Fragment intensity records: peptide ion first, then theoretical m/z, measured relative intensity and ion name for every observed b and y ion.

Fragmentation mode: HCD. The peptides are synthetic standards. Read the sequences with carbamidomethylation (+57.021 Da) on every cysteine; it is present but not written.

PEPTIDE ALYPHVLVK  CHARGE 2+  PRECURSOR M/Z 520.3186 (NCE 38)
147.113 380 y1
185.128 559 b2
246.181 210 y2
298.200 290 y5^2
346.726 500 y6^2
348.192 30 b3
359.265 280 y3
428.258 60 y7^2
447.266 799 b8^2
458.334 460 y4
595.393 450 y5
681.372 80 b6
692.445 999 y6
794.456 30 b7
855.509 180 y7

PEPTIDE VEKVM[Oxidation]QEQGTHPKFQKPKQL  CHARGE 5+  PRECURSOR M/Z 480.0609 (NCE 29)
132.102 545 y1
229.118 363 b2
243.158 182 y4^2
260.160 295 y2
357.213 295 b3
366.191 23 b6^2
371.897 182 y9^3
388.255 91 y3
417.584 114 y10^3
430.713 68 b7^2
444.769 45 y7^2
451.266 68 y11^3
456.282 91 b4
470.273 204 y12^3
485.308 999 y4
508.816 68 y8^2
512.960 159 y13^3
555.974 45 y14^3
557.343 999 y9^2
598.660 91 y15^3
603.317 45 b5
613.403 136 y5
625.872 318 y10^2
637.996 68 b16^3
647.672 318 y16^3
676.396 136 y11^2
680.695 386 y17^3
704.907 681 y12^2
768.936 227 y13^2
833.457 159 y14^2
888.530 91 y7
897.487 114 y15^2
1113.678 114 y9

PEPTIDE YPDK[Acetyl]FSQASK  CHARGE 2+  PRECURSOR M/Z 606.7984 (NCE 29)
147.113 50 y1
234.145 70 y2
261.123 40 b2
305.182 50 y3
376.150 30 b3
476.740 10 y8^2
520.273 80 y5
525.267 999 y9^2
546.256 40 b4
667.341 130 y6
693.324 20 b5
837.446 80 y7
908.415 20 b7
952.473 200 y8
979.452 20 b8
1049.526 110 y9
1066.484 10 b9

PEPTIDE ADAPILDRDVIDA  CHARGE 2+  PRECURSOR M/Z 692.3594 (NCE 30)
187.071 759 b2
205.082 999 y2
258.108 320 b3
318.166 190 y3
355.161 200 b4
468.245 130 b5
563.809 699 y10^2
688.362 150 y6
803.389 390 y7
852.457 90 b8
916.473 889 y8
967.484 330 b9
1029.557 400 y9
1066.553 759 b10
1126.610 699 y10
1179.637 400 b11
1197.647 90 y11

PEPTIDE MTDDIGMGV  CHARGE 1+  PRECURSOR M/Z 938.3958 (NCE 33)
175.108 110 y2
233.095 420 b2
306.148 60 y3
348.122 200 b3
363.170 40 y4
463.149 999 b4
476.254 20 y5
576.233 30 b5
633.255 110 b6

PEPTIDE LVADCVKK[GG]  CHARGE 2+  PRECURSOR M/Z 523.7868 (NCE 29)
213.160 370 b2
261.156 50 y1
284.197 40 b3
382.192 10 y5^2
389.251 140 y2
399.224 20 b4
417.711 70 y6^2
467.245 60 y7^2
488.319 50 y3
648.350 120 y4
763.377 190 y5
834.414 999 y6
933.482 100 y7

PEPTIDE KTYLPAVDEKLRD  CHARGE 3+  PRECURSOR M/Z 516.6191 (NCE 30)
134.045 100 y1
230.150 30 b2
266.166 30 y4^2
290.146 40 y2
302.179 40 b5^2
330.687 120 y5^2
388.201 80 y6^2
403.230 110 y3
437.735 70 y7^2
473.254 50 y8^2
506.297 120 b4
521.780 999 y9^2
531.325 80 y4
578.322 200 y10^2
659.854 140 y11^2
660.367 200 y5
674.387 190 b6
710.378 250 y12^2
775.394 280 y6
874.463 90 y7
888.483 50 b8
945.500 50 y8
1042.553 350 y9

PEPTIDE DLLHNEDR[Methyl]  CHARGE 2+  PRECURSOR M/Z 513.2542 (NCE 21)
189.135 350 y1
229.118 340 b2
304.162 130 y2
342.202 50 b3
342.657 999 y5^2
399.199 989 y6^2
433.204 50 y3
455.741 360 y7^2
479.261 250 b4
547.247 509 y4
593.304 60 b5
684.306 709 y5
722.347 130 b6
797.390 180 y6
837.374 290 b7